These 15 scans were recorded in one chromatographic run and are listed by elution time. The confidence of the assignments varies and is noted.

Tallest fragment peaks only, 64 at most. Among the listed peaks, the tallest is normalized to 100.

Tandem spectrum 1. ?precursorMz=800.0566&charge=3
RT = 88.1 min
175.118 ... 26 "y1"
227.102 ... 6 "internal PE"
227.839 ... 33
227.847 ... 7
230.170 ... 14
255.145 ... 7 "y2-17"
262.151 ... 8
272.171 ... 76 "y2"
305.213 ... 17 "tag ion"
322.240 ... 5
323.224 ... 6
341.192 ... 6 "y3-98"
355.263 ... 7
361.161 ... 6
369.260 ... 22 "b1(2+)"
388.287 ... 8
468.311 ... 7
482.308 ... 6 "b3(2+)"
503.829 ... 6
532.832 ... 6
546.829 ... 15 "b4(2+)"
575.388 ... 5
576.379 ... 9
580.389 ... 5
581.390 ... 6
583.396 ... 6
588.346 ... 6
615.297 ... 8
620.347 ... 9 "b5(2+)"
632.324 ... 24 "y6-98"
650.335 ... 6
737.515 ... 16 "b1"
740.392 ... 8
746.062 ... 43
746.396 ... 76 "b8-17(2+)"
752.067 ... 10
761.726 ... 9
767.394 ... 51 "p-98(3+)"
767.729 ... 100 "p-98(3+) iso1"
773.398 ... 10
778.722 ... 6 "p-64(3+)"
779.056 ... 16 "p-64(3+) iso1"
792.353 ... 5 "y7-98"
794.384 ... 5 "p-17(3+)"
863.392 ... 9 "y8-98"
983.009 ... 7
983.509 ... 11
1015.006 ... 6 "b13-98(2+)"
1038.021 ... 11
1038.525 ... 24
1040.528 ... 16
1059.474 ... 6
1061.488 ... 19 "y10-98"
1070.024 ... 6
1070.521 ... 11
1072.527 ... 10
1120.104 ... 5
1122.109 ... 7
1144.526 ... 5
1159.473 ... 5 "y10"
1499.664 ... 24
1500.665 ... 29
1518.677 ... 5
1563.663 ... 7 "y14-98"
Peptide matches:
  [+304.2071]-K[+304.2071]PEEM[+15.9949]PTAC[+57.0215]PGHS[+79.9663]PR: 0.99
Cleavages seen: 6 of 14; Organism: Homo sapiens

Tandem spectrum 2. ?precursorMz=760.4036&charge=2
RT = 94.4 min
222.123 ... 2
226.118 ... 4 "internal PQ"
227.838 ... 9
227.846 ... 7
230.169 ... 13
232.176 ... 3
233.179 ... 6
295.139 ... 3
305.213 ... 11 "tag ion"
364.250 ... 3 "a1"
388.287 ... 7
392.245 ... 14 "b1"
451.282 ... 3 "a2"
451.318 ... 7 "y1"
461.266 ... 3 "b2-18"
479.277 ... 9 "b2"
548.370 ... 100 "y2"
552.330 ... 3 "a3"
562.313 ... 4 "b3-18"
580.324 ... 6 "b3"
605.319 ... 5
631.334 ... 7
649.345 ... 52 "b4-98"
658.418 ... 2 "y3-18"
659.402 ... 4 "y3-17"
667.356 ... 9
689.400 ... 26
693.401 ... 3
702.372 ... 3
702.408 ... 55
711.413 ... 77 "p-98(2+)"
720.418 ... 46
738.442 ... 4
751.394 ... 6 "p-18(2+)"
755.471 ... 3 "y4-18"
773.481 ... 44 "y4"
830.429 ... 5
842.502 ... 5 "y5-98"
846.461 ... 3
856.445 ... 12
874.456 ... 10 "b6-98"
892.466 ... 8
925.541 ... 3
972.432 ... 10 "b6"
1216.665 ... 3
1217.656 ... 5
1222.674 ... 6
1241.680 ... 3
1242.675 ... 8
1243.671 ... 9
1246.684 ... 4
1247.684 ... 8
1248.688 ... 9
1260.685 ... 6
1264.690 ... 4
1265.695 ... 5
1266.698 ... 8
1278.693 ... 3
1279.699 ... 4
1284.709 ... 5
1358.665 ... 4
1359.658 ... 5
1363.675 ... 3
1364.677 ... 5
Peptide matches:
  [+304.2071]-SSTS[+79.9663]PQPK[+304.2071]: 0.99
Cleavages seen: 6 of 7; Organism: Homo sapiens

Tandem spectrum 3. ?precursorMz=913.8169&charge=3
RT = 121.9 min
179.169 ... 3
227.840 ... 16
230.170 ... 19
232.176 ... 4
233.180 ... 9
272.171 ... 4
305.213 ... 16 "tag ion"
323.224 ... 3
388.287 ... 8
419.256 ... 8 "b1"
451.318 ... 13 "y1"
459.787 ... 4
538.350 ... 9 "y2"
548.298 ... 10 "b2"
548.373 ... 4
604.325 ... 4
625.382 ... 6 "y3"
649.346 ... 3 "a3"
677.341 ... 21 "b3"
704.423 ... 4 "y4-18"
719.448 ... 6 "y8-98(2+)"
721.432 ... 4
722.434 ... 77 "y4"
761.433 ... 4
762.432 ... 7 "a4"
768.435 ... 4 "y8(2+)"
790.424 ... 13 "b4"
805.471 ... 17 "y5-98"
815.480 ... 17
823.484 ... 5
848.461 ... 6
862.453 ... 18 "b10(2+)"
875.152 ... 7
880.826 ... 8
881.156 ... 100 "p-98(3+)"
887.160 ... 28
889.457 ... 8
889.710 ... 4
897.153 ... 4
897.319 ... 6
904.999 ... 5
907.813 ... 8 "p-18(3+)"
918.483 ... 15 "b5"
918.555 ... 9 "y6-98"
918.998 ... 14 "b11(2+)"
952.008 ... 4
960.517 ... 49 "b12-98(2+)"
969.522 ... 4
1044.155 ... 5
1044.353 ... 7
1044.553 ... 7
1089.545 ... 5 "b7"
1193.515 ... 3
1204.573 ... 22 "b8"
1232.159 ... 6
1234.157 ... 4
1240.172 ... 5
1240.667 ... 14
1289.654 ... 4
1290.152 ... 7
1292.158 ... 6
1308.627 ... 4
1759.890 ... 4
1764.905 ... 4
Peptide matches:
  [+304.2071]-NEELQGNDSK[+304.2071]IT[+79.9663]PSSK[+304.2071]: 0.99
Cleavages seen: 13 of 15; Organism: Homo sapiens

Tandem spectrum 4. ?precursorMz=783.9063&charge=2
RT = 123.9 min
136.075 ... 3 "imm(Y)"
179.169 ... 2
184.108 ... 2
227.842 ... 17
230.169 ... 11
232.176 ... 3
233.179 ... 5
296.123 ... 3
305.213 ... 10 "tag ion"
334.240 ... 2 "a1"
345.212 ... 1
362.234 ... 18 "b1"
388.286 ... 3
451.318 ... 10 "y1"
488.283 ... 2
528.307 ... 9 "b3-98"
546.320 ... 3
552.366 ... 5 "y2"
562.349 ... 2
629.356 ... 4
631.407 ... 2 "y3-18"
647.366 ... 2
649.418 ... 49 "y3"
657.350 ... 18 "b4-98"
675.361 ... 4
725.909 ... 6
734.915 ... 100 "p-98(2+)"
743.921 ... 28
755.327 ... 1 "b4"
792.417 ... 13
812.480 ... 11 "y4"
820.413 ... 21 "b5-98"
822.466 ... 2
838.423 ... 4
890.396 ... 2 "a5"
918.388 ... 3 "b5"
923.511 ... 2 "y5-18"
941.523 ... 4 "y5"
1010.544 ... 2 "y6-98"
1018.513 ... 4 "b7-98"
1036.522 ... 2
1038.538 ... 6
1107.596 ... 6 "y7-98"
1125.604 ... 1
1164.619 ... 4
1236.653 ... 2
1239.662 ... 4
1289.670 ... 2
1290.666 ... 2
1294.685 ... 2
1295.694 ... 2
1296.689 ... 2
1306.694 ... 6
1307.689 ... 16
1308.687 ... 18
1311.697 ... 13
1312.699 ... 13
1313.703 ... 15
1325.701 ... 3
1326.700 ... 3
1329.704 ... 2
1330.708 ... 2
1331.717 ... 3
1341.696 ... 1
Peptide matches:
  [+304.2071]-GPS[+79.9663]EYPTK[+304.2071]: 0.99
Cleavages seen: 6 of 7; Organism: Homo sapiens

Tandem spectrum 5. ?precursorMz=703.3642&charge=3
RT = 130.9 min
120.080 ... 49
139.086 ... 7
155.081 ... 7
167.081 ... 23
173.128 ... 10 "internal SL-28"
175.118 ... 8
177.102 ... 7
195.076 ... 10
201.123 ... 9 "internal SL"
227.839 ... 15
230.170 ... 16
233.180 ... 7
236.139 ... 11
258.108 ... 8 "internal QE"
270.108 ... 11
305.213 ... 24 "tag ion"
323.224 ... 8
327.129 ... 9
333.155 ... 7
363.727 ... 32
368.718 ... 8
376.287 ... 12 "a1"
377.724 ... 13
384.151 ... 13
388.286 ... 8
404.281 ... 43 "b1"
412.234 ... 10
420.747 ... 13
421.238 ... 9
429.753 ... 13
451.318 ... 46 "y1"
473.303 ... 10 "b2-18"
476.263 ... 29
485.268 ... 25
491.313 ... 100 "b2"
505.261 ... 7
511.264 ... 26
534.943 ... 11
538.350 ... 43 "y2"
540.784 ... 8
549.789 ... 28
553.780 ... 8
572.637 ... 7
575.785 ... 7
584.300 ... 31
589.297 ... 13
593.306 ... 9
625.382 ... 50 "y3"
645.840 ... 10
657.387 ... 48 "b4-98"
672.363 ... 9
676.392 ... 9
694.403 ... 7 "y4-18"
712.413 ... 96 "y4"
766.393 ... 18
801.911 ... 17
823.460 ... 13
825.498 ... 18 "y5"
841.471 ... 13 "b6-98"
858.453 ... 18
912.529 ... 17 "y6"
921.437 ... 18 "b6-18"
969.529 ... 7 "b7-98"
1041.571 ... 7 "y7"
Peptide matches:
  [+304.2071]-VSPS[+79.9663]PSQESLSSSK[+304.2071]: 0.98
Cleavages seen: 9 of 13; Organism: Homo sapiens

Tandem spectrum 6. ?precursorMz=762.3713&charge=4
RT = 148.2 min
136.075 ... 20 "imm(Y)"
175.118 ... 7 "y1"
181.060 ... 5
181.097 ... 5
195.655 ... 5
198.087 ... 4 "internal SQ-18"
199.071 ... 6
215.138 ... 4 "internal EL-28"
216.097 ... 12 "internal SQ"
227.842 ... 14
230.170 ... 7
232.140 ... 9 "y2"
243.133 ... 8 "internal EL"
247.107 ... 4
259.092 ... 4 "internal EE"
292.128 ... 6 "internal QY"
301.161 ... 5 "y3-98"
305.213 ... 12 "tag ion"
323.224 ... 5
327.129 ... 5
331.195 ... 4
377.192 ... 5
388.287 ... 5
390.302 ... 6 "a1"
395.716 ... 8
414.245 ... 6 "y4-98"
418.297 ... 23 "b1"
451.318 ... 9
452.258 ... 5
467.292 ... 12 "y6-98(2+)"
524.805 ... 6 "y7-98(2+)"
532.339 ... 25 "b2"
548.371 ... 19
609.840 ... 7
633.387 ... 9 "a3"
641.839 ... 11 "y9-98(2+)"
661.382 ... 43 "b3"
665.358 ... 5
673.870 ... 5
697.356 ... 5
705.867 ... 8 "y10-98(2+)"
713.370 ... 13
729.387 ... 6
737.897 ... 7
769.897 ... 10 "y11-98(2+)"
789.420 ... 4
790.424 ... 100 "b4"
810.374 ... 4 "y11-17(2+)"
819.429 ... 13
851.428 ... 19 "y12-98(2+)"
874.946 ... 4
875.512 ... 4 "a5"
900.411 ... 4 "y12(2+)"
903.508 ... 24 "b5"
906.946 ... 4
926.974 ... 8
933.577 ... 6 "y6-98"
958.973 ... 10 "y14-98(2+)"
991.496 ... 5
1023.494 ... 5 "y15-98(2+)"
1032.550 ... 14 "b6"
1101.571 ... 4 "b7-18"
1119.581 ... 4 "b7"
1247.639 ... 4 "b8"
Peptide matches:
  [+304.2071]-INEELESQYQQSM[+15.9949]DSK[+304.2071]LS[+79.9663]GR: 0.95
Cleavages seen: 10 of 19; Organism: Homo sapiens

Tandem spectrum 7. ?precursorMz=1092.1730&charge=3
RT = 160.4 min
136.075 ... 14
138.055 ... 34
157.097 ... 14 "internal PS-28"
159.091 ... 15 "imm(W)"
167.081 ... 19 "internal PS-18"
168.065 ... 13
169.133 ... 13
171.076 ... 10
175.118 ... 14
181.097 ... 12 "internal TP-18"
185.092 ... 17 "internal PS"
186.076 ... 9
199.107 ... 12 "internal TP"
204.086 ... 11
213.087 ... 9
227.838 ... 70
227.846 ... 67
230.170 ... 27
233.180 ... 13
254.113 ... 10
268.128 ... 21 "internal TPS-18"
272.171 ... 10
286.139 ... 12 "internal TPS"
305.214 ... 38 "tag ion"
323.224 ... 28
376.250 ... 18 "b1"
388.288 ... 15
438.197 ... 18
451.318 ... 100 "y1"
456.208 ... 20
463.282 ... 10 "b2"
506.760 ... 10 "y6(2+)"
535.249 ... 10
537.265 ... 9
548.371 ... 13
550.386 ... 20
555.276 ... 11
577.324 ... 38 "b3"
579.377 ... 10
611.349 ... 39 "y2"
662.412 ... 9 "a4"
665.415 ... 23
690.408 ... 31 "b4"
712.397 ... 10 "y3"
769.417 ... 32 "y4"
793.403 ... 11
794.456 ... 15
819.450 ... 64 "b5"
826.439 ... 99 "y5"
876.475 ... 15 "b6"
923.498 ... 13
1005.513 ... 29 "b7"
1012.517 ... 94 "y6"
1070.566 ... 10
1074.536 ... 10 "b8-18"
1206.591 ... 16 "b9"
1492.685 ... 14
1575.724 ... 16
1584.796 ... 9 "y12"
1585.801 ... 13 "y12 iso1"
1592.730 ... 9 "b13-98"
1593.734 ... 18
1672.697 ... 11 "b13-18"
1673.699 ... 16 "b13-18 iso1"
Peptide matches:
  [+304.2071]-ASNLEGESNSS[+79.9663]ETPSTSTVWGGTC[+57.0215]K[+304.2071]: 0.40
  [+304.2071]-ASNLEGESNS[+79.9663]SETPSTSTVWGGTC[+57.0215]K[+304.2071]: 0.30
  [+304.2071]-ASNLEGESNSSET[+79.9663]PSTSTVWGGTC[+57.0215]K[+304.2071]: 0.20
  [+304.2071]-ASNLEGES[+79.9663]NSSETPSTSTVWGGTC[+57.0215]K[+304.2071]: 0.05
The peaks do not settle the modification site.
Organism: Homo sapiens

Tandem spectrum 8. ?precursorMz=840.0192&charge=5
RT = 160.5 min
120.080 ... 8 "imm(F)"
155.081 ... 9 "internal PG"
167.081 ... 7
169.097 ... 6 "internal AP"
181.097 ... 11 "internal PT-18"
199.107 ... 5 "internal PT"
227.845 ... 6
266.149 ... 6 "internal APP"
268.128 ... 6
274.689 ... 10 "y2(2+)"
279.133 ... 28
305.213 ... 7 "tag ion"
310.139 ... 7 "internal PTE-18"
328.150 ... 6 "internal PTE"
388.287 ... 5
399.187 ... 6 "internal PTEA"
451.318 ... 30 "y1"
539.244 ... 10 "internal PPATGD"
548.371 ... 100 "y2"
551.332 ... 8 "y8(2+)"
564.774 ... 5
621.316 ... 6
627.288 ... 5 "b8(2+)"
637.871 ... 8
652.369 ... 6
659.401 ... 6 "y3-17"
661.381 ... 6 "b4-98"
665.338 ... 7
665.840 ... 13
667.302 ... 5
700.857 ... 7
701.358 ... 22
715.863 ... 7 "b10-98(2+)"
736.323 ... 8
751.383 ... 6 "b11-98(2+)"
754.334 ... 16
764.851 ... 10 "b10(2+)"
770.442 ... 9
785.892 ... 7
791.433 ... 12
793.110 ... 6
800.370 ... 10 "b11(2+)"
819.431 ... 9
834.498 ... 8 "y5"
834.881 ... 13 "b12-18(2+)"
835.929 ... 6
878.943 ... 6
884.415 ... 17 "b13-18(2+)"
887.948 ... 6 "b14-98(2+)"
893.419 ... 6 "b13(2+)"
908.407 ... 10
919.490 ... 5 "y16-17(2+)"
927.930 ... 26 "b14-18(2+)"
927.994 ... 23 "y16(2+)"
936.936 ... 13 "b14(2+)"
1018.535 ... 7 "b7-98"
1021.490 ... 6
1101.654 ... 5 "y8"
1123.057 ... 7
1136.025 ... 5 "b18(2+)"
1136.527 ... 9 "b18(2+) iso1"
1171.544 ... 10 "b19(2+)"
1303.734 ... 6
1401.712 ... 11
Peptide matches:
  [+304.2071]-TSS[+79.9663]VVEEHFQASVSPTEAAPPATGDQSPGLGTQPK[+304.2071]: 0.35
  [+304.2071]-TS[+79.9663]SVVEEHFQASVSPTEAAPPATGDQSPGLGTQPK[+304.2071]: 0.35
  [+304.2071]-T[+79.9663]SSVVEEHFQASVSPTEAAPPATGDQSPGLGTQPK[+304.2071]: 0.15
The peaks do not settle the modification site.
Organism: Homo sapiens

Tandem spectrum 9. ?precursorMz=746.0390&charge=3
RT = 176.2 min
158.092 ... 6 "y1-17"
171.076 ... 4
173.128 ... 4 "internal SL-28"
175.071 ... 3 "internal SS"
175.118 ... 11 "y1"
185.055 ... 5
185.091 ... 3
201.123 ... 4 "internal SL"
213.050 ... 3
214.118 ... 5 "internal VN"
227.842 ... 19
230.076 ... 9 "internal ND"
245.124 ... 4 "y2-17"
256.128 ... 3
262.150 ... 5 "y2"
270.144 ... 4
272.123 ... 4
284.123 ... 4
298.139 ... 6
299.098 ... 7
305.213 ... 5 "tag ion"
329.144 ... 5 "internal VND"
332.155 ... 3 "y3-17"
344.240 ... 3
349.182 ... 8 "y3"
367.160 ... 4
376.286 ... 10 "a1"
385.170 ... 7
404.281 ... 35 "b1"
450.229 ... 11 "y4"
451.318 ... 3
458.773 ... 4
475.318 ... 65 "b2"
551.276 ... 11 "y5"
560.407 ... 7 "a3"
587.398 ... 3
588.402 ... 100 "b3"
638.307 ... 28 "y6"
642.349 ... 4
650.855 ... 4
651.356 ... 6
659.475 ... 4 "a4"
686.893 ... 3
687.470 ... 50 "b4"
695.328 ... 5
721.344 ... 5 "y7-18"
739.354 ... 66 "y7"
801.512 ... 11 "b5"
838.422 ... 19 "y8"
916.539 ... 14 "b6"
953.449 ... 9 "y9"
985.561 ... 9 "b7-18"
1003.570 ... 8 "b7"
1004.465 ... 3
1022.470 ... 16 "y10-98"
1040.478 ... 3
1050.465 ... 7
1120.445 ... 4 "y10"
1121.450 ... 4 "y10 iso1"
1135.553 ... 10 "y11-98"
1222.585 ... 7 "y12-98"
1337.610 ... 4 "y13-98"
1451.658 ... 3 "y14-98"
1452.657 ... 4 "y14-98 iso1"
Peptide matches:
  [+304.2071]-VALVNDSLS[+79.9663]DVTSTTSSR: 0.99
Cleavages seen: 17 of 17; Organism: Homo sapiens

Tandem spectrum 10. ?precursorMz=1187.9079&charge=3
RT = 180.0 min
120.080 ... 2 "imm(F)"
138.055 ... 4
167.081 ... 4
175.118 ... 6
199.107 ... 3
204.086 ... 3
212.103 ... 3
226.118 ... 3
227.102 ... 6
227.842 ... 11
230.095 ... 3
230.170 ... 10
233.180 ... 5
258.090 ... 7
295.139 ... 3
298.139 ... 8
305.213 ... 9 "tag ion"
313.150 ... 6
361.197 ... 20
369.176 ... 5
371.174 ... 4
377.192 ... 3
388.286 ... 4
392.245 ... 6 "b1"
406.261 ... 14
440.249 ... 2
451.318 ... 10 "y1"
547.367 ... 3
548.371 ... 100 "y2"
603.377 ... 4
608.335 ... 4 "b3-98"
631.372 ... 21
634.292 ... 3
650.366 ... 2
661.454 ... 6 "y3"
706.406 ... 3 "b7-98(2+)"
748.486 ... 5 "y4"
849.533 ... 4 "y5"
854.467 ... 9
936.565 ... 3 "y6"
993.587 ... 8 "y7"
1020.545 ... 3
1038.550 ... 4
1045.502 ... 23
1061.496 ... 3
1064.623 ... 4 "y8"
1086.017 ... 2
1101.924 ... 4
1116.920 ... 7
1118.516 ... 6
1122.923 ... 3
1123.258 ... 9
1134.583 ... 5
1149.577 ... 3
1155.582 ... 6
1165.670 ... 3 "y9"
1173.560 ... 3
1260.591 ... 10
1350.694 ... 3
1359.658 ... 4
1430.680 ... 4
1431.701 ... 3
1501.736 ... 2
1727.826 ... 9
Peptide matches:
  [+304.2071]-SFS[+79.9663]K[+304.2071]EELM[+15.9949]SS[+79.9663]DLEETAGSTSIPK[+304.2071]: 0.50
  [+304.2071]-SFS[+79.9663]K[+304.2071]EELM[+15.9949]S[+79.9663]SDLEETAGSTSIPK[+304.2071]: 0.40
The peaks do not settle the modification site.
Organism: Homo sapiens

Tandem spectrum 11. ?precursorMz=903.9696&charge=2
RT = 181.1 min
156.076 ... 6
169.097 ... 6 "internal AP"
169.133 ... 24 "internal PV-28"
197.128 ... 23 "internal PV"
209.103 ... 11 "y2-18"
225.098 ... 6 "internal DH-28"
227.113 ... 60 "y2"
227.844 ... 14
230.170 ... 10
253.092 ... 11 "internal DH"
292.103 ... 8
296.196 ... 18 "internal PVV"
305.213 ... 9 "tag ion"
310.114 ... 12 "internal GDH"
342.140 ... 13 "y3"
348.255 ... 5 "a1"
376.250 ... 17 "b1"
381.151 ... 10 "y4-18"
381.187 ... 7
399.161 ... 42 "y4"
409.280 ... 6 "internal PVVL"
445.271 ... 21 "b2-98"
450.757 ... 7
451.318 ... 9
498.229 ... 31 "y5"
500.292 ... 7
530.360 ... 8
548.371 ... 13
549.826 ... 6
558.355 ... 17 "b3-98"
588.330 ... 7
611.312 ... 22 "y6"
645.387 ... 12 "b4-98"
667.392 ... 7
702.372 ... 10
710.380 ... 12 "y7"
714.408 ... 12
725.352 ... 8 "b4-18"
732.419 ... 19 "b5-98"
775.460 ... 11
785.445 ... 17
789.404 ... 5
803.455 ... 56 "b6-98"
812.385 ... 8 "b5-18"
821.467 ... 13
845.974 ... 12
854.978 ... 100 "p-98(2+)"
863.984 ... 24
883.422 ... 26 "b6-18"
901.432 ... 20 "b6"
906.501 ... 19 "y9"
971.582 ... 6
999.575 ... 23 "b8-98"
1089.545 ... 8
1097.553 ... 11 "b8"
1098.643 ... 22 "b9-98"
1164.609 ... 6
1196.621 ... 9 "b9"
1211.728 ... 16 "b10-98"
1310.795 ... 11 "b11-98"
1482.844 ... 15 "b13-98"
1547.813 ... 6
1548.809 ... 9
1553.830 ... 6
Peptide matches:
  [+304.2071]-AS[+79.9663]LSSAPVVLVGDHA: 0.99
Cleavages seen: 8 of 14; Organism: Homo sapiens

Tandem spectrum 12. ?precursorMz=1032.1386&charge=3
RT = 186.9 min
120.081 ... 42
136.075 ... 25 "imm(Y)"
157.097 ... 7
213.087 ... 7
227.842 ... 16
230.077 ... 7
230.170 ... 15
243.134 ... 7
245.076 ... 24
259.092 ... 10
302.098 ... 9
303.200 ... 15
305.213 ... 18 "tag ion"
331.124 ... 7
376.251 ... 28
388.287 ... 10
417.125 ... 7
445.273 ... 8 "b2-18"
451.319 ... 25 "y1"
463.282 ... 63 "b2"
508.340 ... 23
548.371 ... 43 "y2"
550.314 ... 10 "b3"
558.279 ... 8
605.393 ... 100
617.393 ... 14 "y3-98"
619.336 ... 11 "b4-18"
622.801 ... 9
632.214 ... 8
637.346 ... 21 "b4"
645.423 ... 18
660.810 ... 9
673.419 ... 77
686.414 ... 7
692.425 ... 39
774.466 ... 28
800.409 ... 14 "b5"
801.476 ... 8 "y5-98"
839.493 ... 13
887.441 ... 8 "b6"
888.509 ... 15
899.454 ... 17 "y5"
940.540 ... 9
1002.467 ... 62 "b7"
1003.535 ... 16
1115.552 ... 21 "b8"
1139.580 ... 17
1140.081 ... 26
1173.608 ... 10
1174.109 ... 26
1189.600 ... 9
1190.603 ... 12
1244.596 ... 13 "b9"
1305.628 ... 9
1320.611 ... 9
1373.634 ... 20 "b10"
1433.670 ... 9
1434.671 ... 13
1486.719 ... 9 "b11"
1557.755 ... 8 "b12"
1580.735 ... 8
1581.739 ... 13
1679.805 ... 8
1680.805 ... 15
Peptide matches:
  [+304.2071]-SASSYSDIEEIATPDS[+79.9663]SAPSS[+79.9663]PK[+304.2071]: 0.40
  [+304.2071]-SASSYSDIEEIATPDSS[+79.9663]APSS[+79.9663]PK[+304.2071]: 0.40
  [+304.2071]-SASSYSDIEEIAT[+79.9663]PDSSAPSS[+79.9663]PK[+304.2071]: 0.15
The peaks do not settle the modification site.
Organism: Homo sapiens

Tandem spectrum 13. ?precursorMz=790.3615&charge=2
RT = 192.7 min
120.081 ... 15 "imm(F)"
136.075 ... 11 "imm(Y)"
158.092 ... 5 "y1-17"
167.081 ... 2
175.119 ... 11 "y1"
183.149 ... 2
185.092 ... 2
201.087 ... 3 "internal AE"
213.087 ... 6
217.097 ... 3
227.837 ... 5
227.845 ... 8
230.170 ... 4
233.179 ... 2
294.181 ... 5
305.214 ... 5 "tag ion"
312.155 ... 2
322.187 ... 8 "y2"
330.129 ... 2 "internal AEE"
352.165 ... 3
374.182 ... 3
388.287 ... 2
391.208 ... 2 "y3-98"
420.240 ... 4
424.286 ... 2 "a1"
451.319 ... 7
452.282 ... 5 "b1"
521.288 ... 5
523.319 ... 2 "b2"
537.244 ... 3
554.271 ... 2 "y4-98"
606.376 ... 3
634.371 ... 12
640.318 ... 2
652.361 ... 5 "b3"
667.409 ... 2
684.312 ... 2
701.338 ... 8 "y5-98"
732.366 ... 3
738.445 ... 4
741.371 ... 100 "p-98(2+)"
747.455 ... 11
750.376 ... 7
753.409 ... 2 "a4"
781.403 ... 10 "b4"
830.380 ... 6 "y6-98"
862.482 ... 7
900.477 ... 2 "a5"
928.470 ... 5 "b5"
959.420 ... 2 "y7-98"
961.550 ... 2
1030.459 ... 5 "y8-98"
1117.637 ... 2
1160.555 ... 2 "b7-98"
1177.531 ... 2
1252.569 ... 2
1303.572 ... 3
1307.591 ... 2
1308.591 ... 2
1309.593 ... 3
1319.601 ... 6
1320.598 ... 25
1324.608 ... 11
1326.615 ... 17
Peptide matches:
  [+304.2071]-FAEEFYS[+79.9663]FR: 0.99
Cleavages seen: 7 of 8; Organism: Homo sapiens

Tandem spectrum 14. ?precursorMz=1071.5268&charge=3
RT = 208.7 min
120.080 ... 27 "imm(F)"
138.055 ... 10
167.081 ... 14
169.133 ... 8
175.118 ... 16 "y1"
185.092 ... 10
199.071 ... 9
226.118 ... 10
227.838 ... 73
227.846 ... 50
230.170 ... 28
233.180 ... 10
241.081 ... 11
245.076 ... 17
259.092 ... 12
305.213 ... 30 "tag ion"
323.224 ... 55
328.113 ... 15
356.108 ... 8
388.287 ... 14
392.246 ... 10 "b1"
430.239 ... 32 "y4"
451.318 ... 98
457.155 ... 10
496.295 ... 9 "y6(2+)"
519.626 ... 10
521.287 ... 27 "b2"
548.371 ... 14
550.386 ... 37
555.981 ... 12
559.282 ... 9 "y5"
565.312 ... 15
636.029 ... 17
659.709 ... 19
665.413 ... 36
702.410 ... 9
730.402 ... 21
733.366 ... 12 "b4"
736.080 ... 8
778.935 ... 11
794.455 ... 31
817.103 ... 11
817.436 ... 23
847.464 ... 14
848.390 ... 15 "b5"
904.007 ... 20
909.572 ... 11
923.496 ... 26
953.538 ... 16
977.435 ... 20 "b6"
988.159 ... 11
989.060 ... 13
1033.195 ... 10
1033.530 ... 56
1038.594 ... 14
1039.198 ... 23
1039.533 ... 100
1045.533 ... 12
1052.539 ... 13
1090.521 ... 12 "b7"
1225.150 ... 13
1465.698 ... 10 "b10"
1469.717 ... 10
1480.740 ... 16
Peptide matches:
  [+304.2071]-SEPDDELLFDFLNSS[+79.9663]QK[+304.2071]EPTGR: 0.60
  [+304.2071]-SEPDDELLFDFLNS[+79.9663]SQK[+304.2071]EPTGR: 0.40
The peaks do not settle the modification site.
Organism: Homo sapiens

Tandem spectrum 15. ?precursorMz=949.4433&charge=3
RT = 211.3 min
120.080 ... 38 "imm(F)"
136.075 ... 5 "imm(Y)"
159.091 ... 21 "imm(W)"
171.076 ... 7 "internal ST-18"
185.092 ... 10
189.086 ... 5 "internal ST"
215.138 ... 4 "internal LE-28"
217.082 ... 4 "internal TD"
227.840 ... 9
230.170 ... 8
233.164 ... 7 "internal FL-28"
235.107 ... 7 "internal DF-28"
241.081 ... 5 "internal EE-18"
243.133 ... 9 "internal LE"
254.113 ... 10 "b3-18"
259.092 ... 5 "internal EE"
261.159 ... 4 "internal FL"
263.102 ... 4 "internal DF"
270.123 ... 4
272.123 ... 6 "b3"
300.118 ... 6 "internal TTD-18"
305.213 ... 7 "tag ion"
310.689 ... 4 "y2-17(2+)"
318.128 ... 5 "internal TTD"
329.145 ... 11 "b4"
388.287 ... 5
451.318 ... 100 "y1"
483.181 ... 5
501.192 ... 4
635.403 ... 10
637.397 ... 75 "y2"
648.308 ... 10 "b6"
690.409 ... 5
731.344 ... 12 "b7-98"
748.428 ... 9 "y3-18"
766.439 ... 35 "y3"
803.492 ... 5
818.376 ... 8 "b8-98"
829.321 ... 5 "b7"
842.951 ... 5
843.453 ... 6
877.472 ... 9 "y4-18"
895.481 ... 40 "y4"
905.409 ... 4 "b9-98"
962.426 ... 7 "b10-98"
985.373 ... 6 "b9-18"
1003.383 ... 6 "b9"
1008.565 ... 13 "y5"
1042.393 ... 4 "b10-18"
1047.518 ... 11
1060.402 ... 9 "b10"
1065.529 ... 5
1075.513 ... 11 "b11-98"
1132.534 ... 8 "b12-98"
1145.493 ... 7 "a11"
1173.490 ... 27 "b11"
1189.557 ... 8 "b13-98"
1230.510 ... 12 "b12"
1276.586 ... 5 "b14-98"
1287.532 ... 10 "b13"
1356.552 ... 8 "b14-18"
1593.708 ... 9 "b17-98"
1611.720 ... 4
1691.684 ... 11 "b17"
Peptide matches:
  [+42.0106]-ATGGYRT[+79.9663]SSGLGGSTTDFLEEWK[+304.2071]: 0.95
Cleavages seen: 15 of 22; Organism: Homo sapiens

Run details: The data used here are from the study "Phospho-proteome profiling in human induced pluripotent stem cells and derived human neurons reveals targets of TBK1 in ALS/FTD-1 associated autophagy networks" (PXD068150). This one is from Homo sapiens. The study identifies TBK1 phosphorylation targets linked to ALS/FTD by comparing isogenic induced pluripotent stem cell lines with different TBK1 genotypes, both as proliferating stem cells and as induced excitatory neurons. Samples were multiplexed with TMTpro 18-plex labels and analysed by phosphoproteomics normalised to protein abundance. Sample details: method: TMTpro 18-plex, Orbitrap HCD MS2. The digesting enzyme was trypsin. Fragment ions were generated by HCD.